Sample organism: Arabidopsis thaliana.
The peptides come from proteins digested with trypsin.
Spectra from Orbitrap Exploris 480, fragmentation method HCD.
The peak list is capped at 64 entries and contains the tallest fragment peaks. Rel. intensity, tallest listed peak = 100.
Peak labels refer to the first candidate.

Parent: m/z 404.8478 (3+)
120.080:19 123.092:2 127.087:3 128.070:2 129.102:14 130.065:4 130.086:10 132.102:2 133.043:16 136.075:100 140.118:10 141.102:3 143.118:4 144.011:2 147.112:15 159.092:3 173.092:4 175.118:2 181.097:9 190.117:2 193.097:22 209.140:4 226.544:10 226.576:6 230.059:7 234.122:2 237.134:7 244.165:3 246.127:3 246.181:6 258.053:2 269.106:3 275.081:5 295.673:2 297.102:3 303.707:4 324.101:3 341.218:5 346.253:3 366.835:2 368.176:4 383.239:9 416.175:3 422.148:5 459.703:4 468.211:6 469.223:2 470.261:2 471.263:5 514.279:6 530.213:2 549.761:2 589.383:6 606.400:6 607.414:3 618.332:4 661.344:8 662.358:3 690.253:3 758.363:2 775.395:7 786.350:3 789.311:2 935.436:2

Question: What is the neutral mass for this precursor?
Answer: Using (m/z − 1.00728) × 3, the mass is 1211.522 Da.

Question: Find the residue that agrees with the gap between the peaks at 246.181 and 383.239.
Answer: Peak-to-peak difference 137.058; matches histidine (H), residue mass 137.059.

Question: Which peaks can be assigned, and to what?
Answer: y1 +K = 147.11; y2 +V = 246.18; y3 +H = 383.24; y4 +M = 514.28; y5 +F = 661.34; y6 +N = 775.40; y7 +C(cam) = 935.44; y7²⁺ = 468.21; y8³⁺ +Y = 366.84; y1-H2O = 129.10; y1-NH3 = 130.09; y6-NH3 = 758.36; y7-NH3²⁺ = 459.70; internal HV-CO = 209.14; internal HV = 237.13; internal MH = 269.11; internal C(cam)N = 275.08; internal YC(cam) = 324.10; internal MHV = 368.18; internal FMH = 416.18; internal C(cam)NF = 422.15; internal NFMH = 530.21; Imm-F = 120.08; Imm-C(cam) = 133.04; Imm-Y = 136.08

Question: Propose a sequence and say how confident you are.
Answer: GGYC(cam)NFMHVK (prob. 99%)